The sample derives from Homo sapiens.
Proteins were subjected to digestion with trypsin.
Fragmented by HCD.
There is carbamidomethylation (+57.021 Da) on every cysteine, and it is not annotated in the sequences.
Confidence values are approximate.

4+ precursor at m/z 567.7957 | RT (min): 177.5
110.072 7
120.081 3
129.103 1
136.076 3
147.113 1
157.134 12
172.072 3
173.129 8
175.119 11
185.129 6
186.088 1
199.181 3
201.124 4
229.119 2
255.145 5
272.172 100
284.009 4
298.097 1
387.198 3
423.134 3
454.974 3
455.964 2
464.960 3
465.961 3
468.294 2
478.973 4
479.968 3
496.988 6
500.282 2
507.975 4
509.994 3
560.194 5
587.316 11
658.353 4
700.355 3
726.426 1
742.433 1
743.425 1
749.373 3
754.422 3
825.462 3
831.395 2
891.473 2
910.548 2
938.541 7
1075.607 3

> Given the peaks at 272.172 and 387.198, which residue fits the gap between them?
The peaks are 115.026 apart, matching aspartate (D) with residue mass 115.027.

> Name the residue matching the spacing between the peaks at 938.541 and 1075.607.
The gap amounts to 137.066; the matching residue is histidine (H) at residue mass 137.059.

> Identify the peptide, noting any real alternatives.
LASSIRNPVHCFDLASLDPR (near certain, 99%)

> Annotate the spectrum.
ion	m/z
imm H	110.07
imm F	120.08
a2	157.13
internal-SI-CO	173.13
y1	175.12
b2	185.13
internal-SI	201.12
internal-DL	229.12
y2-NH3	255.15
y2	272.17
internal-HC	298.10
y3	387.20
internal-CFD	423.13
y4	500.28
internal-HCFD	560.19
y5	587.32
y6	658.35
b13²⁺	749.37
a9	910.55
b9	938.54
b10	1075.61

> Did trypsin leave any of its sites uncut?
Yes, 1; the enzyme did not cut after R6.

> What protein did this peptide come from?
Ribosomal RNA-processing protein 8 (RRP8, O43159), residues 322 to 341.